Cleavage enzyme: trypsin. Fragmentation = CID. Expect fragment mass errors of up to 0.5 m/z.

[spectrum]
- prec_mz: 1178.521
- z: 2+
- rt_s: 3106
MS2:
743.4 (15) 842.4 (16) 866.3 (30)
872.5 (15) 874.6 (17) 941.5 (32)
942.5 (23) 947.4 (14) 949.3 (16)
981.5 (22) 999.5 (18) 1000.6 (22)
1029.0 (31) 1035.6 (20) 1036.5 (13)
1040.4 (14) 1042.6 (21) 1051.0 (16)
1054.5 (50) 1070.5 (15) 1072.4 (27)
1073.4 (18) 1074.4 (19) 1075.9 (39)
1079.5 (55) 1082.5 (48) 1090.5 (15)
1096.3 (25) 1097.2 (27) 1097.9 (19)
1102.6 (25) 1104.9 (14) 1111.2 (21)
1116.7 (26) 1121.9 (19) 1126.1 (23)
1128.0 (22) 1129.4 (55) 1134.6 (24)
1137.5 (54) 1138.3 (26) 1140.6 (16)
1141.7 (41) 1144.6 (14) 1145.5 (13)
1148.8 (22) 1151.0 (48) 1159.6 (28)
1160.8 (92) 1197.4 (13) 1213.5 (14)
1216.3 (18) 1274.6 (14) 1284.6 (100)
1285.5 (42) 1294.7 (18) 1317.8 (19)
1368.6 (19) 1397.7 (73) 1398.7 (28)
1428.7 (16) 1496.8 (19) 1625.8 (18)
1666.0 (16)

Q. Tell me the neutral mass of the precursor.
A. With 1.00728 as the proton mass, (m/z − 1.00728) × 2 = 2355.027 Da.

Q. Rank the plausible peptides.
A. VVGTGEGMEVISDTDTDTDTDAK (99%)

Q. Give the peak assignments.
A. [(842.4, "b9-H2O"), (866.3, "y8"), (941.5, "b10-H2O"), (942.5, "b10-H2O isotope"), (981.5, "y9"), (1000.6, "y19(2+)"), (1051.0, "y20(2+)"), (1054.5, "b11-H2O"), (1072.4, "b11"), (1073.4, "b11 isotope"), (1079.5, "y21(2+)"), (1082.5, "y10"), (1129.4, "y22(2+)"), (1141.7, "b12-H2O"), (1159.6, "b12"), (1197.4, "y11"), (1274.6, "b13"), (1284.6, "y12"), (1285.5, "y12 isotope"), (1397.7, "y13"), (1398.7, "y13 isotope"), (1496.8, "y14"), (1625.8, "y15")]

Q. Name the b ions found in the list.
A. b11, b12 and b13.

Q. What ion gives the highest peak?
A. The peak at m/z 1284.6 is the ion y12, which here means the last 12 residues (SDTDTDTDTDAK), charge 1+.

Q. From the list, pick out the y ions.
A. y8, y9, y10, y11, y12, y13, y14, y15, y19, y20, y21 and y22.